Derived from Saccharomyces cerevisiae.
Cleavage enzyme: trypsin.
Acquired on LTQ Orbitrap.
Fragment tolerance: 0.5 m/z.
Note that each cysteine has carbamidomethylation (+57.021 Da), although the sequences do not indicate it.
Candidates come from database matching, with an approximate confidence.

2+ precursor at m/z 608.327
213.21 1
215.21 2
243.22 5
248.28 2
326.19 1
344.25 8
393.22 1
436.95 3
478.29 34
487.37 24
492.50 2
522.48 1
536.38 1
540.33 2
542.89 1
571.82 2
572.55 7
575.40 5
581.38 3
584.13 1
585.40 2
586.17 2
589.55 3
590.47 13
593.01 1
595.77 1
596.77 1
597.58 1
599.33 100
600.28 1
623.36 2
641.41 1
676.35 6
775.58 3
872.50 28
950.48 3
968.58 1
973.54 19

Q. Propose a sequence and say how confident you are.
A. IETPVTPTETK - confident

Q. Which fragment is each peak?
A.
y4+ 478.29
y5+ +P 575.40
y6+ +T 676.35
y7+ +V 775.58
y8+ +P 872.50
y8++ 436.95
y9+ +T 973.54
y9++ 487.37
b2+ +IE 243.22
b3+ +T 344.25
b5+ +PV 540.33
b6+ +T 641.41
b9+ +PTE 968.58
b9-H2O+ 950.48
a2+ 215.21
p-H2O++ 599.33

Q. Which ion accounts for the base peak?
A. The annotation at m/z 599.33 is p-H2O++, which stands for the whole peptide after loss of water.

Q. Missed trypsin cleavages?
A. No site was missed.

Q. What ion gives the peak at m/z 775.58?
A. Identity of m/z 775.58: y7+ - the last 7 residues (VTPTETK), charge 1+.